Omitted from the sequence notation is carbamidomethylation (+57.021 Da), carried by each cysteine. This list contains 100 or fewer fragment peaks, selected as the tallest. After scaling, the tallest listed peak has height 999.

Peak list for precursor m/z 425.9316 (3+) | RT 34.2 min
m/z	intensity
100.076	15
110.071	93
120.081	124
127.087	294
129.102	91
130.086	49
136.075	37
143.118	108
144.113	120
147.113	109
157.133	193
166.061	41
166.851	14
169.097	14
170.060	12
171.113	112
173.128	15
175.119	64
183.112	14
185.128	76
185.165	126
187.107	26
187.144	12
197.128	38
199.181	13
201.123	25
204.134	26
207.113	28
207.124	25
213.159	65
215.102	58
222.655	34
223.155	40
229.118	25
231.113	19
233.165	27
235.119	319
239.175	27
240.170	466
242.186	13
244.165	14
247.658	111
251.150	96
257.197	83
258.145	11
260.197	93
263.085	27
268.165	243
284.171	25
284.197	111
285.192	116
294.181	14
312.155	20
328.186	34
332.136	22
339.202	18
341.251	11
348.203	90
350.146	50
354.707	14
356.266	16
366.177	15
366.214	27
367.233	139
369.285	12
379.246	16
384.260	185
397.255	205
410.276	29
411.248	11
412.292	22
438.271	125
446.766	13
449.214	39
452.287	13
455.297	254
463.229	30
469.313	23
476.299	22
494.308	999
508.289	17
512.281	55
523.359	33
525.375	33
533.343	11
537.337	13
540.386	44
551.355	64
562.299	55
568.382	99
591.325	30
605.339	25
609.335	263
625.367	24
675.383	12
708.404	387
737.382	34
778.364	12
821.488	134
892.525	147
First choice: [Carbamyl]-KLVAIVDPHIK (firm, 99%)
PTMs: carbamylation on the N-terminus
Molecular formula: C59H102N16O15
Error: +1.5 ppm
Matched intensity: 75%
Organism: Homo sapiens
Order taken from the database: K1-L2
Fragment ions: y4 494.308, y6 708.404, internal-PH 235.119, y5 609.335, b4 455.297, b2-NH3 268.165, y3 397.255, internal-AI-CO 157.133, b3 384.260, y8 892.525, b3-NH3 367.233, y7 821.488, internal-LV-CO 185.165, b4-NH3 438.271, a1 144.113, b2 285.192, internal-VA 171.113, internal-LVA 284.197, y4++ 247.658, y1 147.113, internal-VA-CO 143.118, b5 568.382, internal-HI 251.150, imm. H 110.071, y2 260.197, y1-H2O 129.102, internal-PHI 348.203, a2 257.197, internal-AI 185.128, internal-LV 213.159, b5-NH3 551.355, internal-VD 215.102, internal-DPH 350.146, y1-NH3 130.086, a5 540.386, internal-HI-CO 223.155, internal-VDPH 449.214, internal-IVD 328.186, internal-DPHI 463.229, y5-H2O 591.325, internal-VD-CO 187.107, internal-PH-CO 207.124, y4-H2O 476.299, internal-VDP 312.155, y3-H2O 379.246, a3 356.266, y6++ 354.707, y2-H2O 242.186, y8++ 446.766, y7++ 411.248

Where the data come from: Source species: Homo sapiens. Digestion: trypsin. MS2 fragmentation method: HCD.